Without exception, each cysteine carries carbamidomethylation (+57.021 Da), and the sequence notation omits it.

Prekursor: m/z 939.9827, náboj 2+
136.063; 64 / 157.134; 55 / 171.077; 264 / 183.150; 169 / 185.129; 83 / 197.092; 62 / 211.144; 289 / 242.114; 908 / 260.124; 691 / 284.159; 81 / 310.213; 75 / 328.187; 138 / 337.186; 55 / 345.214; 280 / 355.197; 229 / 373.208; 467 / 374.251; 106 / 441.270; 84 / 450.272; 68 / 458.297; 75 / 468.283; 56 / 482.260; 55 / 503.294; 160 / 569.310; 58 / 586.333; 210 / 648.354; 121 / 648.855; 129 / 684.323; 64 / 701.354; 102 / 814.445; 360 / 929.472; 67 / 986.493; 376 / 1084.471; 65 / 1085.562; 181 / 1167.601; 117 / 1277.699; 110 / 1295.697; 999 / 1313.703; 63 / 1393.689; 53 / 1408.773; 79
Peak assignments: 374.251 y3+ | 503.294 y4+ | 1084.471 y9+ | 260.124 b3+ | 373.208 b4+ | 586.333 y5-H3PO4+ | 701.354 y6-H3PO4+ | 814.445 y7-H3PO4+ | 929.472 y8-H3PO4+ | 986.493 y9-H3PO4+ | 1085.562 y10-H3PO4+ | 1295.697 y12-H3PO4+ | 648.354 y12-H3PO4++ | 1408.773 y13-H3PO4+ | 171.077 b2-H2O+ | 242.114 b3-H2O+ | 355.197 b4-H2O+ | 468.283 b5-H2O+ | 345.214 a4+ | 157.134 internal AL-CO | 183.150 internal LP-CO | 185.129 internal AL | 211.144 internal LP | 310.213 internal PLV | 482.260 internal PLVGD | 648.855 y12-H3PO4++ M+1
Peptide call: STALLPLVGDIDT(ph)ERAK (98%)
Modifications: phosphorylation on T13; Chemical formula: C78H136N21O30P; Calculated mass: 1877.9500 Da; Taxon: Bacillus subtilis; Observed mass: 1877.951 Da

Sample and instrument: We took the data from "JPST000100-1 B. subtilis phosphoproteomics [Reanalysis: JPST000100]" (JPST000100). Source species: Bacillus subtilis. Bacterial protein digestion, phosphopeptide enrichment, LC-MS/MS on a TripleTOF 5600. The proteins were cleaved with trypsin. Tandem mass spectra were obtained on TripleTOF 5600.